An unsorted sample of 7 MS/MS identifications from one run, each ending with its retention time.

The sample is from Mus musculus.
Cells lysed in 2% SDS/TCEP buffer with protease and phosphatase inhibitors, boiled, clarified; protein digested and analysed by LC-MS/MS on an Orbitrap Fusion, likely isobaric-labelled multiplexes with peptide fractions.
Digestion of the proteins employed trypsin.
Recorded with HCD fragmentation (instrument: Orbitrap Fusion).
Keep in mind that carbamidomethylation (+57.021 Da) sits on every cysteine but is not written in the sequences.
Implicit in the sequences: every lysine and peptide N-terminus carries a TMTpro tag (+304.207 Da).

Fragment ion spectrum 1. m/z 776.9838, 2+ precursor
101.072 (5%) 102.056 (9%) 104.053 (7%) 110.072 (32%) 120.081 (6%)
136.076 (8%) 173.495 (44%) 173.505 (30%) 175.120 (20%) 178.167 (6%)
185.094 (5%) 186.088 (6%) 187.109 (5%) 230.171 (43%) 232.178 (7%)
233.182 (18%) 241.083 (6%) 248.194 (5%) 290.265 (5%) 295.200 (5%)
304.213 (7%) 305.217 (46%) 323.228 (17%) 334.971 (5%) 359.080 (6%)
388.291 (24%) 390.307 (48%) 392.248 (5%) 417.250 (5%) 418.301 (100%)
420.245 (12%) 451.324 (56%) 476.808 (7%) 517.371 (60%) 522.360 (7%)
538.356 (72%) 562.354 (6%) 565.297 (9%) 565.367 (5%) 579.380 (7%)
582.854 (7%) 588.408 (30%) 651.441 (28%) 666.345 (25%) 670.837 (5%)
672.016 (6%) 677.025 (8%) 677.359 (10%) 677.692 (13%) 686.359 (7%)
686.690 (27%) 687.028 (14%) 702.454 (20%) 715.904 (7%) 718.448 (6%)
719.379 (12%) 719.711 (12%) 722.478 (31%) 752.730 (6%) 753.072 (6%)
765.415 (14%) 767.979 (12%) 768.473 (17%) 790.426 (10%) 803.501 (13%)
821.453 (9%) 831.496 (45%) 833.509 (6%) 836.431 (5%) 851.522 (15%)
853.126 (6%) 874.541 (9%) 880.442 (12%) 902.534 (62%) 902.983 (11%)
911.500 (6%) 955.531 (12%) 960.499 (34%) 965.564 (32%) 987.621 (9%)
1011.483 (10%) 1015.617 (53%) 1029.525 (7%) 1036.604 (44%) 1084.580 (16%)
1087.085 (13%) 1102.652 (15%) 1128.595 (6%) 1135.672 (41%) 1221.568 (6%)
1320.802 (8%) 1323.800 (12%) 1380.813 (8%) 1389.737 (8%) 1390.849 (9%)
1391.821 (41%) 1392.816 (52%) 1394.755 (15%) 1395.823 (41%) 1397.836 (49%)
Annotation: y1 (451.324), y2 (538.356), y3 (651.441), y4 (722.478), y5 (851.522), y6 (965.564), y7 (1036.604), y8 (1135.672), b1 (418.301), b2 (517.371), b3 (588.408), b4 (702.454), b5 (831.496), b6 (902.534), b7 (1015.617), b8 (1102.652), y5-H2O (833.509), a1 (390.307), a5 (803.501), a6 (874.541), a7 (987.621), prec-H2O^2 (767.979), prec-NH3^2 (768.473), internal AN (186.088), immonium E (102.056), intact tag (305.217)
Putative peptide: IVANEAISK
Reliability: 99%
RT (min): 105.2

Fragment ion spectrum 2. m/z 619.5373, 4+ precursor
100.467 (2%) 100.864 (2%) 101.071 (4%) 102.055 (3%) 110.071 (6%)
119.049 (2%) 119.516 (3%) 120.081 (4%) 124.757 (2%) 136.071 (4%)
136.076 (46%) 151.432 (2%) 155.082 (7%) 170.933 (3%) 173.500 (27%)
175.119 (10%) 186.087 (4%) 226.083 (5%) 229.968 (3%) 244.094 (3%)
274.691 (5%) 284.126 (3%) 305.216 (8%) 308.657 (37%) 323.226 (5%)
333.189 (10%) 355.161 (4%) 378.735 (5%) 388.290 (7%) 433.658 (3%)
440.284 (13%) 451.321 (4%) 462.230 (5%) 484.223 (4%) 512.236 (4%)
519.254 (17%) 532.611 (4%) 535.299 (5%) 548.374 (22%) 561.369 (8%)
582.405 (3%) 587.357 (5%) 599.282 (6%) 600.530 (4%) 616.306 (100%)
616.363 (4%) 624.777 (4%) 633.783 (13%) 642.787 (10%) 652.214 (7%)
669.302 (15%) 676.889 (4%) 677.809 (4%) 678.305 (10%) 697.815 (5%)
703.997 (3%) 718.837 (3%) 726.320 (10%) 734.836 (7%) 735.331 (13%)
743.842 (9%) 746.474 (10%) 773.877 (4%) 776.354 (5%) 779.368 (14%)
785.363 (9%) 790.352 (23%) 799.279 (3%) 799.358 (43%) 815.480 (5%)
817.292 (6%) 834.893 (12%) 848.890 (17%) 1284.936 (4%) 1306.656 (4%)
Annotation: y1 (175.119), y3 (333.189), y4 (462.230), y5 (519.254), y6 (616.306), y6^2 (308.657), y7 (779.368), b7^2 (642.787), b8^2 (678.305), b10^2 (735.331), b11^2 (799.358), b12^2 (848.890), y6-NH3 (599.282), b7-H2O^2 (633.783), b8-H2O^2 (669.302), b9-H2O^2 (697.815), b10-H2O^2 (726.320), b11-H2O^2 (790.352), internal PG (155.082), internal GQ (186.087), internal NE-H2O (226.083), internal NE (244.094), internal PGE (284.126), internal PGEA (355.161), immonium Q (101.071), immonium E (102.055), immonium H (110.071), immonium F (120.081), immonium Y (136.076), intact tag (305.216)
Putative peptide: ENECHFYAGGQVYPGEASR
Reliability: 99%
RT (min): 50.7

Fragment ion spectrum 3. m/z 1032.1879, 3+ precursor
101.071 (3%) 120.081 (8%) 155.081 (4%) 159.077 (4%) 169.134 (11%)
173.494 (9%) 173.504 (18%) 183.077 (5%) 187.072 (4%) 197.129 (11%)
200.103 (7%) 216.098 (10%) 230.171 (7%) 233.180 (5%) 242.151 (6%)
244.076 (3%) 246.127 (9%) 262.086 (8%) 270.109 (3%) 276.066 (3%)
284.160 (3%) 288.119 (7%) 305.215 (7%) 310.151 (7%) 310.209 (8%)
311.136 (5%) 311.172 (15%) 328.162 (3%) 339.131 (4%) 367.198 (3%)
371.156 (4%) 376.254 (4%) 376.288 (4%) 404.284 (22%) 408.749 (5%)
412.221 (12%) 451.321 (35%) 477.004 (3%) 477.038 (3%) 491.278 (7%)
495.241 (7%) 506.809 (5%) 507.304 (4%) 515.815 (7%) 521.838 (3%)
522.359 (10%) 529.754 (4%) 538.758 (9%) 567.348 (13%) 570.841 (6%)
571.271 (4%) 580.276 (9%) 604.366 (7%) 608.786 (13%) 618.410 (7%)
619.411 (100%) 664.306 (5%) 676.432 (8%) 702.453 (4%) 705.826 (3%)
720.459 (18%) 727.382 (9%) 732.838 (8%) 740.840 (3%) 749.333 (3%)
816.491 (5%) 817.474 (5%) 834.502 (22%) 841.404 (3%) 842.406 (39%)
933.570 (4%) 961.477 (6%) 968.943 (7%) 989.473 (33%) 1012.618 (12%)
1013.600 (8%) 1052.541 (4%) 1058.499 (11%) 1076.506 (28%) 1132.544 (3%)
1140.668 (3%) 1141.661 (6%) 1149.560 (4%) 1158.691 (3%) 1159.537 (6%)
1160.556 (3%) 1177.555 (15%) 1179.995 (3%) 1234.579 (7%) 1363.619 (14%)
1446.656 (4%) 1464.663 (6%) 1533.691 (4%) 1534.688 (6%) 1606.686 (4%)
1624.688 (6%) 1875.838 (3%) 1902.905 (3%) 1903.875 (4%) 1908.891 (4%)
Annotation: y1 (451.321), y2 (522.359), y3 (619.411), y3^2 (310.209), y4 (720.459), y5 (834.502), y6 (933.570), y7^2 (515.815), y8 (1158.691), b1 (404.284), b2 (567.348), b3 (727.382), b4 (842.406), b5 (989.473), b6 (1076.506), b7 (1177.555), b8 (1234.579), b9 (1363.619), b10 (1464.663), b11 (1624.688), y4-H2O (702.453), y5-H2O (816.491), y5-NH3 (817.474), y5-H2O^2 (408.749), y7-H2O (1012.618), y7-NH3 (1013.600), y7-H2O^2 (506.809), y7-NH3^2 (507.304), y8-H2O (1140.668), y8-NH3 (1141.661), y8-H2O^2 (570.841), b6-H2O (1058.499), b7-H2O (1159.537), b10-H2O (1446.656), b11-H2O (1606.686), a1 (376.288), a5 (961.477), a7 (1149.560), internal TG (159.077), internal PV-CO (169.134), internal GE (187.072), internal PV (197.129), internal QA (200.103), internal NT (216.098), internal IQ (242.151), internal TC-H2O (244.076), internal TC (262.086), internal TGE-H2O (270.109), internal CD (276.066), internal TGE (288.119), internal PVN (311.172), internal QAQ (328.162), internal PVNT (412.221), immonium Q (101.071), immonium F (120.081), intact tag (305.215)
Putative peptide: VYCDFSTGETCIQAQPVNTPAK
Reliability: 99%
RT (min): 175.0

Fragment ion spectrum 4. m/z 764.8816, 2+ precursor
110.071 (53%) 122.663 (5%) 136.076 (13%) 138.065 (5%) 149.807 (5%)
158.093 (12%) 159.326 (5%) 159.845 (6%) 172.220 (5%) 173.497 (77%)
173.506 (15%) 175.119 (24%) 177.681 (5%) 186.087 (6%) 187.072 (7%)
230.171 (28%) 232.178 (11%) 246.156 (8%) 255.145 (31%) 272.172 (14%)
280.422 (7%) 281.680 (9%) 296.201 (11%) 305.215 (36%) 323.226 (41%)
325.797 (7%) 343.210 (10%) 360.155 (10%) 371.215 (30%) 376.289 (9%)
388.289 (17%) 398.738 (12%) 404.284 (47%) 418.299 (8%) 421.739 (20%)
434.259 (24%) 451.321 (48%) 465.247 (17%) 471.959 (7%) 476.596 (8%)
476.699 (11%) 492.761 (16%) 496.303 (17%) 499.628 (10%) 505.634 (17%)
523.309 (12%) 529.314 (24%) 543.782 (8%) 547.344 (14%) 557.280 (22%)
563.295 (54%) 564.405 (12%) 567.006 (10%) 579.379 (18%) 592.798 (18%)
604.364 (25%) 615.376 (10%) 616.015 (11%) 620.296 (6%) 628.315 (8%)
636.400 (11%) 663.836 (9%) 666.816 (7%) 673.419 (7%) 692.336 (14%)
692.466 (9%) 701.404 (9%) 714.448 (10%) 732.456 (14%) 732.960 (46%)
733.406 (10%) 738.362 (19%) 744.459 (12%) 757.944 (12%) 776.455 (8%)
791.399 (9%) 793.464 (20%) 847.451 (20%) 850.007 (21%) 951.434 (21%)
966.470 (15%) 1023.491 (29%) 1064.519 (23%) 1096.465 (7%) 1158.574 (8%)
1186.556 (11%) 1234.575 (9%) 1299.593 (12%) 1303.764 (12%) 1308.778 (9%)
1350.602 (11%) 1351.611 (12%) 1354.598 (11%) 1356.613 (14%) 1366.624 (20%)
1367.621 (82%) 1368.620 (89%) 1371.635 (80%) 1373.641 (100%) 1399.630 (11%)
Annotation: y1 (175.119), y2 (272.172), y3 (343.210), y5 (563.295), y6 (692.336), y7 (791.399), y8 (951.434), y9 (1064.519), b1 (465.247), b3 (738.362), b5 (966.470), b6 (1023.491), b7 (1186.556), y1-NH3 (158.093), y2-NH3 (255.145), immonium Y (136.076), intact tag (305.215)
Putative peptide: CLCVEGYAPR
Reliability: 99%
RT (min): 96.7

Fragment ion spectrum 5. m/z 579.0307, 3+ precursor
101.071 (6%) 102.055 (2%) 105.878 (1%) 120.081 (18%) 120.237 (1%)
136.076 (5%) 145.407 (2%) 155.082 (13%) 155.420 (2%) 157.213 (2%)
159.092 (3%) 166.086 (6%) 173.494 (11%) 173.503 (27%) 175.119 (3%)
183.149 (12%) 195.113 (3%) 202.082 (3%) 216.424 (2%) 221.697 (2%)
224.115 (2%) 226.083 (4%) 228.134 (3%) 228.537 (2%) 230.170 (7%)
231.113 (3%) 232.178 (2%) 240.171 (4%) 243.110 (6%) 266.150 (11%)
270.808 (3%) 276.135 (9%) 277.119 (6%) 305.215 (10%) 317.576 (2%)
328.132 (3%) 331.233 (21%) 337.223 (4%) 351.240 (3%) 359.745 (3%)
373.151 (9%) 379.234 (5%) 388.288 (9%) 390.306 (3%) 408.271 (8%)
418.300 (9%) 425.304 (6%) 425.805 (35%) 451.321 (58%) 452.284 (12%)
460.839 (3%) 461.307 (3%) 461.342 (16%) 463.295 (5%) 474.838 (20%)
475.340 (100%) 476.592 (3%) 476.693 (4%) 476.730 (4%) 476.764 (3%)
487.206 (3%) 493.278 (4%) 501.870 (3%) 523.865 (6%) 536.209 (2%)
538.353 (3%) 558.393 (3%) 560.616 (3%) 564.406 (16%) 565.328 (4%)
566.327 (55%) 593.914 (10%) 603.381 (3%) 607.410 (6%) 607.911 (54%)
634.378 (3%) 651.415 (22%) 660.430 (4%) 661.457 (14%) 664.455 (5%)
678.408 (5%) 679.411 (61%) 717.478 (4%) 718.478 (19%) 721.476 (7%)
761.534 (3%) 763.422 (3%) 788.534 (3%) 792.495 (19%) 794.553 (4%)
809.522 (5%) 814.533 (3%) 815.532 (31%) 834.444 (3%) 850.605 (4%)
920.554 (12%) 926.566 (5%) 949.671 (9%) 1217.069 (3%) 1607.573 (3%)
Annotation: y1 (451.321), y2 (564.406), y3 (661.457), y3^2 (331.233), y4 (718.478), y4^2 (359.745), y5 (815.532), y5^2 (408.271), b1 (452.284), b2 (566.327), b3 (679.411), b4 (792.495), b5 (920.554), y6-NH3 (926.566), a3 (651.415), immonium Q (101.071), immonium F (120.081), intact tag (305.215)
Putative peptide: FNIIQPGPIK
Reliability: 99%
RT (min): 199.9

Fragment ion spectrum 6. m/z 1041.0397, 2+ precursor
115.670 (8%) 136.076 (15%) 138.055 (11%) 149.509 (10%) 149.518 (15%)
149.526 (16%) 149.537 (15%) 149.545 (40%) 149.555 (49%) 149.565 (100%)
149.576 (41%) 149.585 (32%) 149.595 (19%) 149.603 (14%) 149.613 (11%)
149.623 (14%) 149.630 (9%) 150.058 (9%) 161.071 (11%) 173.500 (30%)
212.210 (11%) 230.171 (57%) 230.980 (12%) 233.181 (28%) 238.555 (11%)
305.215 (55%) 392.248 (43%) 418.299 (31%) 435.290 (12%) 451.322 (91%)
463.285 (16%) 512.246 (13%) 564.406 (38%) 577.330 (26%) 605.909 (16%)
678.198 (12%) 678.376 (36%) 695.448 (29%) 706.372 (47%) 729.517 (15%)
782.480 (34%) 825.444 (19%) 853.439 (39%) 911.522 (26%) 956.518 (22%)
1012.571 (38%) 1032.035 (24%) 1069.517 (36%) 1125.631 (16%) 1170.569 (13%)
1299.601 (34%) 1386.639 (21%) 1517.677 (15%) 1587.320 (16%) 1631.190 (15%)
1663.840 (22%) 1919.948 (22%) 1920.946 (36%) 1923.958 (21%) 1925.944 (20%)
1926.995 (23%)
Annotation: y1 (451.322), y2 (564.406), y3 (695.448), y4 (782.480), y5 (911.522), y6 (1012.571), b1 (392.248), b2 (463.285), b3 (577.330), b4 (706.372), b5 (853.439), b7 (1069.517), b8 (1170.569), b9 (1299.601), b10 (1386.639), b11 (1517.677), a2 (435.290), a4 (678.376), a5 (825.444), prec-H2O^2 (1032.035), intact tag (305.215)
Putative peptide: SANEFSETESMLK
Reliability: 99%
RT (min): 149.1

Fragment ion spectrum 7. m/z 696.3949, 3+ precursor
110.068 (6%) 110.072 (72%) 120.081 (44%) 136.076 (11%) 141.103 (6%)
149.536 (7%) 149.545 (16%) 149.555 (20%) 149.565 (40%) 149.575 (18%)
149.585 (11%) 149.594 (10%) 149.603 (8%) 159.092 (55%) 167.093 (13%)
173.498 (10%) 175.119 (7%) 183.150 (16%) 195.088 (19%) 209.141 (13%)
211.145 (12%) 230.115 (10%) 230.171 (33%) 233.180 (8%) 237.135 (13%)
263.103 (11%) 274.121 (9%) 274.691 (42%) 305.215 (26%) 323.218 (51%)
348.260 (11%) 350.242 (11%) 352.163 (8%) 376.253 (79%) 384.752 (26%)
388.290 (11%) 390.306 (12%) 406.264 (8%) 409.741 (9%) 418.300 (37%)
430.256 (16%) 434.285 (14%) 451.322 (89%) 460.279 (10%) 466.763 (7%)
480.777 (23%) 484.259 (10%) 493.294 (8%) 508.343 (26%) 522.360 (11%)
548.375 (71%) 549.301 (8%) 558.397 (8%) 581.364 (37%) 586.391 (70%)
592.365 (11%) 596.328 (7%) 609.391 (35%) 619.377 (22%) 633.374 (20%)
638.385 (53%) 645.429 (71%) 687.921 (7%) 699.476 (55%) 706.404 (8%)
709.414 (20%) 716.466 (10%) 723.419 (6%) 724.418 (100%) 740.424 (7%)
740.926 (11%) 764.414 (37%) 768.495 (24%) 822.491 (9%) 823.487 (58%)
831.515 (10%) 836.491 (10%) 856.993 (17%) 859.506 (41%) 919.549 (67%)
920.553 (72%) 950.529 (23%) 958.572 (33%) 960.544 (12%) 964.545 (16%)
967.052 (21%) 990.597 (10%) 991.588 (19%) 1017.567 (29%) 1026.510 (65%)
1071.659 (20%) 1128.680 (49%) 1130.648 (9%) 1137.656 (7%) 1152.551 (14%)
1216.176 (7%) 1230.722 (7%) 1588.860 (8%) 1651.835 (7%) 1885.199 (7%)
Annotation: y1 (175.119), y5 (596.328), y6 (709.414), y7 (822.491), y8 (919.549), y8^2 (460.279), y10 (1137.656), b1 (418.300), b2 (581.364), b3 (638.385), b5 (836.491), b6 (950.529), b12-NH3 (1588.860), a1 (390.306), immonium H (110.072), immonium F (120.081), immonium Y (136.076), intact tag (305.215), y8 M+1 (920.553)
Putative peptide: LYGPTNFAPIINHVAR
Reliability: 99%
RT (min): 181.9